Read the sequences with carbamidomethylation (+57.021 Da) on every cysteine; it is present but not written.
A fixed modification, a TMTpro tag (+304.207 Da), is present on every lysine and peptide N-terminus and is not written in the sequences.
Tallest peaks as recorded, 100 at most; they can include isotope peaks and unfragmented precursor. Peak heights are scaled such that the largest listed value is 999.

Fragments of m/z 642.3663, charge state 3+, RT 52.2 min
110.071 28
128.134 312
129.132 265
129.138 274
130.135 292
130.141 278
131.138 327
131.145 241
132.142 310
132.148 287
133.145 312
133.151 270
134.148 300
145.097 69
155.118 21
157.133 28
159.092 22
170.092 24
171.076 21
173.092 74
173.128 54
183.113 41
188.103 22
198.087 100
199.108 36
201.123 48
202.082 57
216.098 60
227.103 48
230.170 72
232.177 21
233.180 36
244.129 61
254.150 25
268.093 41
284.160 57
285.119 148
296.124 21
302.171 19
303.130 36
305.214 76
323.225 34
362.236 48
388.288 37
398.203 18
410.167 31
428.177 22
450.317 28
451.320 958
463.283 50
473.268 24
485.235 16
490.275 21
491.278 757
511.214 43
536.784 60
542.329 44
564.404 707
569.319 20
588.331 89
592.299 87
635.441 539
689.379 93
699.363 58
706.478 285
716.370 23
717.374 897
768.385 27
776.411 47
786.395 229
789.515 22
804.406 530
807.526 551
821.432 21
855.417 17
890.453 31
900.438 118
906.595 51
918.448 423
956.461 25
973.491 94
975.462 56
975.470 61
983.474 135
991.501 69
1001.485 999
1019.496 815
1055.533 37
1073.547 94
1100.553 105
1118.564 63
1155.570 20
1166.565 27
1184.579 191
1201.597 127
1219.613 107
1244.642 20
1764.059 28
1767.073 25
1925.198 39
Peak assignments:
451.320  y1
564.404  y2
635.441  y3
706.478  y4
807.526  y5
906.595  y6
362.236  b1
491.278  b2
588.331  b3
717.374  b4
804.406  b5
918.448  b6
1019.496  b7
1118.564  b8
1219.613  b9
789.515  y5-H2O
473.268  b2-H2O
699.363  b4-H2O
786.395  b5-H2O
900.438  b6-H2O
1001.485  b7-H2O
1100.553  b8-H2O
1201.597  b9-H2O
463.283  a2
689.379  a4
776.411  a5
890.453  a6
991.501  a7
145.097  TA-CO internal
173.092  TA internal
173.128  TV-CO internal
183.113  TV-H2O internal
188.103  NT-CO internal
198.087  NT-H2O internal
199.108  EP-CO internal
201.123  TV internal
202.082  SN internal
216.098  NT internal
227.103  EP internal
244.129  TAA internal
284.160  TVT-H2O internal
285.119  SNT-H2O internal
302.171  TVT internal
303.130  SNT internal
428.177  PESN internal
305.214  whole tag
128.134  reporter
129.132  reporter
129.138  reporter
130.135  reporter
130.141  reporter
131.138  reporter
131.145  reporter
132.142  reporter
132.148  reporter
133.145  reporter
133.151  reporter
134.148  reporter
Top candidate: GEPESNTVTAAIK
Estimated confidence: almost certain, 99%
Modified residues: only the fixed ones; Calculated mass: 1924.0763 Da; Cleavages seen: 12 of 12; Neutral mass: 1924.077 Da

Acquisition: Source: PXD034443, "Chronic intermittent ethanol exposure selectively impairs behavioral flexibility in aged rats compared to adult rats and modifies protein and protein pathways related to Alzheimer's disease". The sample was obtained from Rattus norvegicus. Experimental condition: material: hippocampus; time: aged (70 weeks old at start); tmt mix: ethanol gavage and water gavage rats; fraction: 20. Protease for the digest: trypsin. What were the spectra measured on? Q Exactive HF.